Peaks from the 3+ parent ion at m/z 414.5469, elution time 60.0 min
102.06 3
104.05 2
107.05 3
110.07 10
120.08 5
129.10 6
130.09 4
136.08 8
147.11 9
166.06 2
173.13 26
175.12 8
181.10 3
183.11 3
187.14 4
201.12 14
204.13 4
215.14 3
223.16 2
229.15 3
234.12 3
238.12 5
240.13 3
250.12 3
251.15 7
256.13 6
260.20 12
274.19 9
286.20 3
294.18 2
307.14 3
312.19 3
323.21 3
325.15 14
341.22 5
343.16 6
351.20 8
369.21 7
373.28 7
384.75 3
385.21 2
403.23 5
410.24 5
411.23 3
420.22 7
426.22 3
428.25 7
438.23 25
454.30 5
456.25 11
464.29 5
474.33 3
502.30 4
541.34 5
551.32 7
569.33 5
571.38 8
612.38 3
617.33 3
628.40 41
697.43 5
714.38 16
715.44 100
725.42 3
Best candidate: NYLHPDVEVR (0.90)
Molecular formula: C55H84N16O17; Calculated mass: 1240.6200 Da; Matched intensity: 15%; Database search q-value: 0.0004; Observed mass: 1240.619 Da; Stretches of unproven order: N1-L3
Labelled peaks:
y_1	175.12
y_2	274.19
y_3	403.23
y_4	502.30
y_5	617.33
y_6	714.38
y_7++	426.22
y_3-H2O	385.21
a_2	250.12
Imm-E	102.06
Imm-H	110.07
Imm-Y	136.08
Looks chimeric with: ISGPTIIK [z=2] - y_1 147.11, b_2 201.12, y_2 260.20, y_3 373.28, b_5 456.25, y_4 474.33, b_6 569.33, y_5 571.38, y_6 628.40, y_7 715.44

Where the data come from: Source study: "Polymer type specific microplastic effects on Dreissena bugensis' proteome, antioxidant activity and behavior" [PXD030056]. The sample material stems from Dreissena rostriformis bugensis. Peptides were produced with trypsin as the protease. Acquired on Q Exactive HF-X.